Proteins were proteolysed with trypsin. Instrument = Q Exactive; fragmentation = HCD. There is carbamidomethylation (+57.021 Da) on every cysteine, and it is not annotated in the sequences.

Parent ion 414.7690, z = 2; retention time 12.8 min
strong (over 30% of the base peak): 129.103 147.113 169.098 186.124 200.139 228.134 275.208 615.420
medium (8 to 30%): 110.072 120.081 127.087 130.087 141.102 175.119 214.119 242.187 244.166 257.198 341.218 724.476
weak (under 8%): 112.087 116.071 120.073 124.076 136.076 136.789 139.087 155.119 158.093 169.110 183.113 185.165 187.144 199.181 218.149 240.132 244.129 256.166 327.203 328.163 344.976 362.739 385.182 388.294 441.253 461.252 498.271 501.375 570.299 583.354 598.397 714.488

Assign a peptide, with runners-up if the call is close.
NVNLIKK (confidence 0.99)

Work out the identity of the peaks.
147.113: y1 +K
275.208: y2 +K
388.294: y3 +I
501.375: y4 +L
615.420: y5 +N
714.488: y6 +V
214.119: b2 +NV
328.163: b3 +N
441.253: b4 +L
129.103: y1-H2O
130.087: y1-NH3
257.198: y2-H2O
598.397: y5-NH3
186.124: a2
327.203: int(VNL)
341.218: int(NLI)

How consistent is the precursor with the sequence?
The theoretical m/z is 414.7687, which gives an error of +0.7 ppm.

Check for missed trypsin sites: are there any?
Missed sites: 1, after K6.

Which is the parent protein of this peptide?
WD repeat-containing protein 43 (WDR43, Q15061), residues 486 to 492.

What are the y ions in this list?
y1, y2, y3, y4, y5 and y6.